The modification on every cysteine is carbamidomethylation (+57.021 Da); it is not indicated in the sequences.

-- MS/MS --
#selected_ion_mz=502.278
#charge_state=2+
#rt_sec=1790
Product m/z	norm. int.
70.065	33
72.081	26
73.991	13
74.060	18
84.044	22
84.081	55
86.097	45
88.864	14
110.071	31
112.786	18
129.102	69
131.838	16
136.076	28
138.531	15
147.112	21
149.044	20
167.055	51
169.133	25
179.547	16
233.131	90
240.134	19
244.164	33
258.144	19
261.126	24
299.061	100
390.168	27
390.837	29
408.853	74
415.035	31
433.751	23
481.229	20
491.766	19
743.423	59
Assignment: M[+15.9949]IEIEKPK
Estimated confidence: 99%
Modifications: oxidation on M1 | Elemental formula: C44H78N10O14S | Calculated mass: 1002.5420 Da | Intensity explained: 43% | Cleavages seen: 4 of 7 | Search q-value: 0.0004 | Protein: DNA-directed RNA polymerase subunit alpha (rpoA, A0ABM5M3N7) | Location: 1-8 | Organism: Bacillus atrophaeus | Residues whose order the peaks leave open: M1-I2, I4-K6
Annotated peaks: 233.131 (a2); 129.102 (y1-H2O); 743.423 (y6); 84.081 (immonium K-NH3); 86.097 (immonium L/I); 244.164 (y2); 70.065 (immonium P); 390.168 (b3); 261.126 (b2); 84.044 (immonium E-H2O); 147.112 (y1)

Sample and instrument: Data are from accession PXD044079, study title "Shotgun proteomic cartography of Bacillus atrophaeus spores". Material from Bacillus atrophaeus ATCC 9372 was analysed. Recorded for this sample: strain: ATCC 9372; material: spores; extract: SDS-PAGE single band, trypsin digest. Digested with trypsin. The mass spectrometer was Q Exactive HF.